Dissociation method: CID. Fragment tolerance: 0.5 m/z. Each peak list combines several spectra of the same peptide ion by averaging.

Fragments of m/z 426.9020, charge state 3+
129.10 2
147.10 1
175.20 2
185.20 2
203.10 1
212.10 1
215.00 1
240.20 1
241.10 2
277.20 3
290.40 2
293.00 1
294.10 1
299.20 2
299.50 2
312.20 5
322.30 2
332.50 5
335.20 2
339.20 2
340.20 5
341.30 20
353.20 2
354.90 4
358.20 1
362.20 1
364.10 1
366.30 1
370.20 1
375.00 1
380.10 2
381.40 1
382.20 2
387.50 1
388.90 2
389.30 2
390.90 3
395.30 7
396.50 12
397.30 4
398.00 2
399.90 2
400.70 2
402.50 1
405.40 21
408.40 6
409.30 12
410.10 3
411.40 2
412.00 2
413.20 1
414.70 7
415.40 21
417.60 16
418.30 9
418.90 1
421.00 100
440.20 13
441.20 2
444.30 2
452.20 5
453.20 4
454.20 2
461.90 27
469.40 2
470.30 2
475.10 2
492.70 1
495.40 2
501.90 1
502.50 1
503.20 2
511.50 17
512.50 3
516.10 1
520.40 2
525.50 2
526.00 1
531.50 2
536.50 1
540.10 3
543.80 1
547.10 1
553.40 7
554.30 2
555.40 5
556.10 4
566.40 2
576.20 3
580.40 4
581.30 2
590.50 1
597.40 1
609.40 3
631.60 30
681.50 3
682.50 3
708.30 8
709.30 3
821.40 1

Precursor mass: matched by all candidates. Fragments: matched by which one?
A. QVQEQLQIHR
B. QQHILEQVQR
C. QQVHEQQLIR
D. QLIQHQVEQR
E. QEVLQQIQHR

Candidate E, QEVLQQIQHR. Totals of matched b and y ions: 8 for A, 5 for B, 5 for C, 5 for D and 12 for E.

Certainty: almost certain, 99%
Interpreted peaks: {"y2": 312.20, "b3-18": 339.20, "b3-17": 340.20, "y5^2 or y8^3": 341.30, "y6^2": 405.40, "y3": 440.20, "y3 13C": 441.20, "y7^2": 461.90, "y8^2": 511.50, "y4": 553.40, "y4 13C": 554.30, "y5": 681.50}